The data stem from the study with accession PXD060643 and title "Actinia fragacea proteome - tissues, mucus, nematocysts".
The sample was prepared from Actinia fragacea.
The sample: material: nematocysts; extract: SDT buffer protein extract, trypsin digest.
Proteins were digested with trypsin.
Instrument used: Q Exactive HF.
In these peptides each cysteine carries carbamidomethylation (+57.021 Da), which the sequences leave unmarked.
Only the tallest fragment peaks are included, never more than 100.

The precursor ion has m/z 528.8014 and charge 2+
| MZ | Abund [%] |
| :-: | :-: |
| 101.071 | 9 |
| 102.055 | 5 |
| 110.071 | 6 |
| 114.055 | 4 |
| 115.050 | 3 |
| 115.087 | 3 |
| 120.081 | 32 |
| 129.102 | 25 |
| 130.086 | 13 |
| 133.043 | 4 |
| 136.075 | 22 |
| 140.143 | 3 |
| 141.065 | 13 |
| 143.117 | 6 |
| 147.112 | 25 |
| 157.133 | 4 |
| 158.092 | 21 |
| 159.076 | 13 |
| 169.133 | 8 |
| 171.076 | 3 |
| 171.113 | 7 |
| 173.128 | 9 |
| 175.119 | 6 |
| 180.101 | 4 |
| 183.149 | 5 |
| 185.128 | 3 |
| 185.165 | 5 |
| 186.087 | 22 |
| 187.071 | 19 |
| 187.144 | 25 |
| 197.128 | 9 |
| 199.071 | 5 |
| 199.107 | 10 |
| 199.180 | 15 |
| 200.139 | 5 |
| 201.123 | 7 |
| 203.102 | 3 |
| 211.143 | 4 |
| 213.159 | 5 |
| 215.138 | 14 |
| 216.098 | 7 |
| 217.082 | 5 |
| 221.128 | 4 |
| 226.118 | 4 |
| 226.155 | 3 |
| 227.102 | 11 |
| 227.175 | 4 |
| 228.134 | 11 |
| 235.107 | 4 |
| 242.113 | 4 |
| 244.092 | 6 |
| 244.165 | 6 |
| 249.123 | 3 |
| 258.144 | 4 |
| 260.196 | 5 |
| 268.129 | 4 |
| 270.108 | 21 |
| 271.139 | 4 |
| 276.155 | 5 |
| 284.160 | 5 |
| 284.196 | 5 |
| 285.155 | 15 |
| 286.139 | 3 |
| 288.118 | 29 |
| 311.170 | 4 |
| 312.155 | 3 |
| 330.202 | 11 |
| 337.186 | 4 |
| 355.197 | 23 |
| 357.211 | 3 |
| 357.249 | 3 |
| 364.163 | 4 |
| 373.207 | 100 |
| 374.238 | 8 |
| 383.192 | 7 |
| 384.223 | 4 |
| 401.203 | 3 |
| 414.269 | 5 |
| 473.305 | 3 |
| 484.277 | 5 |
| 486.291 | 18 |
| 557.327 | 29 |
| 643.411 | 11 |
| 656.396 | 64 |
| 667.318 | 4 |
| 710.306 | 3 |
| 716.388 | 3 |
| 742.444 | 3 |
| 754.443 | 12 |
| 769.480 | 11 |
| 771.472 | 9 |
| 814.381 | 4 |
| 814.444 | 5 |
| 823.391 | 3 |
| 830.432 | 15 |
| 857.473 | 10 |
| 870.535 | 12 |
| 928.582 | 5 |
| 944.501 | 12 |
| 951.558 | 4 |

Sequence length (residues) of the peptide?
The peptide is 10 residues long.

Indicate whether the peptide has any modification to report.
The answer is no.

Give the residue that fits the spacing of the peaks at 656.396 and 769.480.
Taking the difference yields 113.084, in agreement with leucine or isoleucine (L/I), residue mass 113.084.

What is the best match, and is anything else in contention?
- ADTIVALPEK (prob. 99%)

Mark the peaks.
ion	m/z
E immonium	102.055
y1-H2O	129.102
y1-NH3	130.086
y1	147.112
a2	159.076
b2	187.071
y2-H2O	258.144
b3-H2O	270.108
y2	276.155
int(IVA)	284.196
b3	288.118
y3-H2O	355.197
y3	373.207
b4-H2O	383.192
b4	401.203
y9-H2O^2	484.277
y4	486.291
y5	557.327
y6	656.396
y7	769.480
y8	870.535

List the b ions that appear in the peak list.
b2, b3 and b4.

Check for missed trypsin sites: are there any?
No, none.

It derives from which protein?
Uncharacterized protein LOC116287325 (LOC116287325, A0A6P8H330, Actinia tenebrosa), residues 244 to 253.